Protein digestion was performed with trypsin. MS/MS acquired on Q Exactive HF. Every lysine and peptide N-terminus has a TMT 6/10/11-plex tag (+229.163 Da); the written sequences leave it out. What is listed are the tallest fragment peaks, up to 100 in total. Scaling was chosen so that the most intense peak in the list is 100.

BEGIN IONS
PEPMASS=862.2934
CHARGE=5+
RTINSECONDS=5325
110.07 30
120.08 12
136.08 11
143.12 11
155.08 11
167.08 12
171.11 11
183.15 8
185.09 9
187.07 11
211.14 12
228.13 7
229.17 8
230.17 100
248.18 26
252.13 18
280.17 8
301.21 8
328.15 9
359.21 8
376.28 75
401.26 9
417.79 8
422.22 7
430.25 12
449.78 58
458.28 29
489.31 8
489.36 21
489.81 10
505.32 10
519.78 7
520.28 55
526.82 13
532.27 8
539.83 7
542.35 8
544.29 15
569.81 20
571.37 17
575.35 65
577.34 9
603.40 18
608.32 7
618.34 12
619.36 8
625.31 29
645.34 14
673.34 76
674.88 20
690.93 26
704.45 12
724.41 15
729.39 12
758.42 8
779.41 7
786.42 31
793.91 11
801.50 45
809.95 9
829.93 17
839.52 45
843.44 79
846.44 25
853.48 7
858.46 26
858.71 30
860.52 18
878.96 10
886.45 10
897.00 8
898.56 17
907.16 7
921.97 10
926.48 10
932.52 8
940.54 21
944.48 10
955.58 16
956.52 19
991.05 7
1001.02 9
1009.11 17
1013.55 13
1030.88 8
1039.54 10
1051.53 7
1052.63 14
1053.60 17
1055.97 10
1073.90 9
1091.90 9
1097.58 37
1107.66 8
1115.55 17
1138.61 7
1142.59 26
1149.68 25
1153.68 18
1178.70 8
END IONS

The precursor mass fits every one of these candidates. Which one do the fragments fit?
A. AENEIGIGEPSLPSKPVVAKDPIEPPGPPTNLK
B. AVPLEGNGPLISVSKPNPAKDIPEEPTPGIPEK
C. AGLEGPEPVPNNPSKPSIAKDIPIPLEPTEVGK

Candidate A. Tally of matched b and y ions: 26 for A, 3 for B and 3 for C.

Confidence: near certain
Peak identities:
int IG-CO: 143.12
int PG: 155.08
int PS-H2O: 167.08
int IG: 171.11
int LP-CO: 183.15
int PS: 185.09
int GE: 187.07
int LP: 211.14
int NL: 228.13
tag ion: 230.17
int PPG: 252.13
b1: 301.21
y1: 376.28
y5²⁺: 401.26
b2: 430.25
y6²⁺: 449.78
y2: 489.36
y8²⁺: 526.82
int PSK: 542.35
b3: 544.29
y9²⁺: 575.35
y3: 603.40
a4: 645.34
b4: 673.34
y4: 704.45
a5: 758.42
b5: 786.42
y5: 801.50
int PSLPSK: 839.52
b6: 843.44
y6: 898.56
b21³⁺: 940.54
y7: 955.58
b7: 956.52
b15²⁺: 991.05
b8: 1013.55
y8: 1052.63
b24³⁺: 1053.60
y24³⁺: 1055.97
b9: 1142.59
y9: 1149.68